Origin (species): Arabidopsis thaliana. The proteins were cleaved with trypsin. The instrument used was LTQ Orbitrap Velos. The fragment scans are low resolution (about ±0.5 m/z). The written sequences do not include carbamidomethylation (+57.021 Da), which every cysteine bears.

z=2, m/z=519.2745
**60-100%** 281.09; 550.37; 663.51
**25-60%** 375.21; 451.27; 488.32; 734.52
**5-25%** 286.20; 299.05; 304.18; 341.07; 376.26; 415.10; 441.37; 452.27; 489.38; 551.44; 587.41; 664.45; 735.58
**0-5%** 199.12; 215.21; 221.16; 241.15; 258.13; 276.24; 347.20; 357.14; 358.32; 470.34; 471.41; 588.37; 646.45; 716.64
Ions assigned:
276.24: a(2)
286.20: b(2)-18
304.18: b(2)
347.20: a(3)
357.14: b(3)-18
375.21: b(3)
376.26: b(3) iso1
441.37: y(7)^2
451.27: y(3)
452.27: y(3) iso1
470.34: b(4)-18
488.32: b(4)
489.38: b(4) iso1
550.37: y(4)
551.44: y(4) iso1
587.41: b(5)
588.37: b(5) iso1
646.45: y(5)-17
663.51: y(5)
664.45: y(5) iso1
734.52: y(6)
735.58: y(6) iso1
Putative peptide: (ac)-NFALVEFR
Posterior probability: 0.85
Alternative assignments: none
Modified residues: acetylation on the N-terminus; Monoisotopic mass: 1036.5342 Da; Intensity explained: 78%; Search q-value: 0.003